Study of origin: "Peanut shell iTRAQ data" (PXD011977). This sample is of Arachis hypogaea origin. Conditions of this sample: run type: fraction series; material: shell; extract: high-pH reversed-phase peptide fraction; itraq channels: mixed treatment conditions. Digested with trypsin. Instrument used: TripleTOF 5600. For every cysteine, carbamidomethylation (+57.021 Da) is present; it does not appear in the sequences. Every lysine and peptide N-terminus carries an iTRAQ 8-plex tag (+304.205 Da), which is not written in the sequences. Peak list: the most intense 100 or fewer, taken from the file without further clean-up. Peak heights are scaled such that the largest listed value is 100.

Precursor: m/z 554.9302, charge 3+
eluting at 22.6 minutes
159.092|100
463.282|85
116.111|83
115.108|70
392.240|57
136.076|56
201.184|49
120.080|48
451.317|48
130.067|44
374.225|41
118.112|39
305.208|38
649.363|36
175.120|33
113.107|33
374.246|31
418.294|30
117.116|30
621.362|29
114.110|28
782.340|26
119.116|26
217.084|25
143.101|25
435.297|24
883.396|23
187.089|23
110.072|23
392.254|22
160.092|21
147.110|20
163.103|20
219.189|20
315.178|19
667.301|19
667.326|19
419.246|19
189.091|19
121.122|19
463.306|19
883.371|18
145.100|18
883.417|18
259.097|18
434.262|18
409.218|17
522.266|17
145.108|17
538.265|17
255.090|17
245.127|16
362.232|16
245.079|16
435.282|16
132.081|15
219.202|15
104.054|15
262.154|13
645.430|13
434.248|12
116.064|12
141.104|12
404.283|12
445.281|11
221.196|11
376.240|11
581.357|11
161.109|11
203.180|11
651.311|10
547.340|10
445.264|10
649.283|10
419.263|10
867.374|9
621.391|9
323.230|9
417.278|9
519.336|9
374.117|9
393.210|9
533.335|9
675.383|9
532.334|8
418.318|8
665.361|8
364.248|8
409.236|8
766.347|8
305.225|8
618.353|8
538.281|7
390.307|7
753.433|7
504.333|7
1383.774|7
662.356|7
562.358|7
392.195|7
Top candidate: SAWMTDEEFSR
How sure: 99%
Other possibilities: none
PTMs: only the fixed ones | Theoretical neutral mass: 1661.7662 Da | Measured neutral mass: 1661.769 Da | Order not fixed by the main ion series: none
Fragment ions:
m/z 175.120: y1+
m/z 262.154: y2+
m/z 409.218: y3+
m/z 538.265: y4+
m/z 667.301: y5+
m/z 782.340: y6+
m/z 883.371: y7+
m/z 392.240: b1+
m/z 463.282: b2+
m/z 649.363: b3+
m/z 245.127: y2-NH3+
m/z 392.195: y3-NH3+
m/z 649.283: y5-H2O+
m/z 445.264: b2-H2O+
m/z 364.248: a1+
m/z 435.282: a2+
m/z 621.362: a3+
m/z 374.117: internal DEE
m/z 104.054: imm M
m/z 159.092: imm W
m/z 113.107: reporter
m/z 114.110: reporter
m/z 115.108: reporter
m/z 116.111: reporter
m/z 117.116: reporter
m/z 118.112: reporter
m/z 119.116: reporter
m/z 121.122: reporter